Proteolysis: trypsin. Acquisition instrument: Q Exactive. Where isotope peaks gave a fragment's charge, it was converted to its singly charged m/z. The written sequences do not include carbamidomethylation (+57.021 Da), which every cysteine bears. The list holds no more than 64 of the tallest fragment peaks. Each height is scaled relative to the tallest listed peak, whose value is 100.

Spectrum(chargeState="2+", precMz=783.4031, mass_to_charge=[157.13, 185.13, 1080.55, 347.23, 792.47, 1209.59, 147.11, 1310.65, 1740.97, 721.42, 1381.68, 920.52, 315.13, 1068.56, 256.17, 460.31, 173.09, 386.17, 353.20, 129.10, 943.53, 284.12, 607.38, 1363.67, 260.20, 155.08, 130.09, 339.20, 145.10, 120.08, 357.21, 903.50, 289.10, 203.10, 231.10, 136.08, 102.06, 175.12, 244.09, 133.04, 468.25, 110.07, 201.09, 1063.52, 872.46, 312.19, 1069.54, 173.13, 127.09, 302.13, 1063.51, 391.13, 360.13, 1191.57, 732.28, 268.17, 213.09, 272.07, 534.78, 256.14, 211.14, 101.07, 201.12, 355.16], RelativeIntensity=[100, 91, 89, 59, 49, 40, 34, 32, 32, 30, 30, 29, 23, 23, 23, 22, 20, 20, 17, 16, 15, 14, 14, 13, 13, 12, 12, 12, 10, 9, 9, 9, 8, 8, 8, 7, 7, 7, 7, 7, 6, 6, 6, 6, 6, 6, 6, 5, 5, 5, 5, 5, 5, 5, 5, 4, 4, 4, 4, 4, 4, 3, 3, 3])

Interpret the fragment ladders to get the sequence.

Given a precursor m/z of 783.4031 and a charge of 2+, the neutral mass equals 1564.792 Da.

y series (read from the C-terminus; start 19.018, water plus a proton):
y1 147.11: +128.09 = K
y2 260.20: +113.09 = L/I
y3 347.23: +87.03 = S
y4 460.31: +113.08 = L/I
y5 607.38: +147.07 = F
y6 721.42: +114.04 = N
y7 792.47: +71.05 = A
y8 920.52: +128.05 = Q
y9 1080.55: +160.03 = C(+57.02)
y10 1209.59: +129.04 = E
y11 1310.65: +101.06 = T
y12 1381.68: +71.03 = A
Subtract the last y ion from the whole peptide (MH+): 184.12 = perhaps A + L/I (order unknown)

Beginning at a proton (1.007), read the b ions from the N-terminus:
b2 185.13: +184.12 = perhaps A + L/I (order unknown)
b3 256.17: +71.04 = A
b4 357.21: +101.04 = T

That gives (184.12 Da)ATECQANFLSLK; these steps do not settle the rest. Any L could be I.

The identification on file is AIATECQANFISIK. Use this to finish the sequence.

184.12 = AI (calculated 184.121)
Peptide mass: 1564.792 Da (calculated).

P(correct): 0.99
Assignments:
- imm Q, 101.07
- imm E, 102.06
- imm F, 120.08
- y1-H2O+, 129.10
- y1-NH3+, 130.09
- imm C(cam), 133.04
- int. AT-CO, 145.10
- y1+, 147.11
- int. AT-H2O, 155.08
- a2+, 157.13
- int. AT, 173.09
- int. IS-CO, 173.13
- b2+, 185.13
- int. IS, 201.12
- int. TE-CO, 203.10
- int. TE-H2O, 213.09
- int. TE, 231.10
- b3+, 256.17
- y2+, 260.20
- int. ATE-H2O, 284.12
- int. CQ, 289.10
- int. ATE, 302.13
- b4-H2O+, 339.20
- y3+, 347.23
- b4+, 357.21
- int. CQA, 360.13
- int. TEC, 391.13
- y4+, 460.31
- b5-H2O+, 468.25
- y5+, 607.38
- y6+, 721.42
- y7+, 792.47
- y8-NH3+, 903.50
- y8+, 920.52
- y9-NH3+, 1063.52
- y9+, 1080.55
- y10+, 1209.59
- y11+, 1310.65
- y12-H2O+, 1363.67
- y12+, 1381.68